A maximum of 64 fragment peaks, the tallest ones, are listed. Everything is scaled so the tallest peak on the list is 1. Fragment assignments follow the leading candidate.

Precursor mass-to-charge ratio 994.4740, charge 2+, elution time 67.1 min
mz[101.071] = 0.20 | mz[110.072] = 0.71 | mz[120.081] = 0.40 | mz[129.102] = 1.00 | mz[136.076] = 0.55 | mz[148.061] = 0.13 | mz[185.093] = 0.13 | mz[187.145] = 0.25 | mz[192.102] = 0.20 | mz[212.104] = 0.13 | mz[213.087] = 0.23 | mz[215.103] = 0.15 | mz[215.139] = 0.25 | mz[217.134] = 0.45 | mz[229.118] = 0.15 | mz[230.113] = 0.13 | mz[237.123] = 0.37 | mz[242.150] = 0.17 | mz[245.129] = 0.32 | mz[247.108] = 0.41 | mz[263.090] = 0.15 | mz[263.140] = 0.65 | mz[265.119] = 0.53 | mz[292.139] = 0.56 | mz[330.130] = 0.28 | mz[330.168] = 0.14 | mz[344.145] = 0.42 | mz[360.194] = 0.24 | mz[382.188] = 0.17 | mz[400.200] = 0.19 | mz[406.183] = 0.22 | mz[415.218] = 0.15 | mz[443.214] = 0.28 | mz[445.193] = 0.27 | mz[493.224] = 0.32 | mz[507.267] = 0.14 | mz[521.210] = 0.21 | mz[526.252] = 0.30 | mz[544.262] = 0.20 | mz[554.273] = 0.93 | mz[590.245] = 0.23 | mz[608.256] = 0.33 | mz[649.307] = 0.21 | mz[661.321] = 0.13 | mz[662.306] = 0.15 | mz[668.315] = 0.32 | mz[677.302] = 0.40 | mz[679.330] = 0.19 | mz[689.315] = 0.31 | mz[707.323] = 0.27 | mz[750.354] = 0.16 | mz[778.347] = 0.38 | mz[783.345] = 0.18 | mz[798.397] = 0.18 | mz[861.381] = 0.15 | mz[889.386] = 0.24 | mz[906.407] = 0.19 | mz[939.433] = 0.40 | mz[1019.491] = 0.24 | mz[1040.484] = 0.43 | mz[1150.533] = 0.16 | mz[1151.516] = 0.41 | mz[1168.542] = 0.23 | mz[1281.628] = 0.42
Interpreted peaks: 101.071 -> Q immonium; 110.072 -> H immonium; 120.081 -> F immonium; 136.076 -> Y immonium; 187.145 -> int(TL-28); 212.104 -> int(NP); 215.103 -> int(DV); 215.139 -> int(TL); 229.118 -> int(LD); 230.113 -> int(QT); 237.123 -> a2; 242.150 -> int(IQ); 245.129 -> y2-18; 247.108 -> b2-18; 263.140 -> y2; 265.119 -> b2; 292.139 -> int(PGH); 330.130 -> int(DDV); 330.168 -> int(TLD); 344.145 -> int(LDD); 360.194 -> b3-18; 382.188 -> y3-18; 400.200 -> y3; 406.183 -> int(NPGH); 443.214 -> int(LDDV); 445.193 -> int(TLDD); 493.224 -> b4; 554.273 -> y5; 590.245 -> b5-18; 608.256 -> b5; 668.315 -> y6; 679.330 -> a6; 689.315 -> b6-18; 707.323 -> b6; 783.345 -> y7; 939.433 -> y9; 1040.484 -> y10; 1150.533 -> y11-18; 1151.516 -> y11-17; 1168.542 -> y11; 1281.628 -> y12
Suggested sequence: YTLDDVIQTGVDNPGHPF [99%]
Mods: none
Molecular formula: C89H130N22O30
Source protein: creatine kinase (C7ASM1)
Protein positions: 51-68
Neutral mass: 1986.933 Da

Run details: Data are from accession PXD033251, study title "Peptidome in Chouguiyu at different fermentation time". The biological source of the sample is Siniperca chuatsi. Experimental condition: material: fermented fish (Chouguiyu); treatment: spontaneous fermentation; time: 8 days fermentation; extract: peptide extract (0.01 M HCl, ethanol deproteinised). Enzyme field: none; sample not digested. Fragmentation by HCD; spectra measured on Q Exactive HF.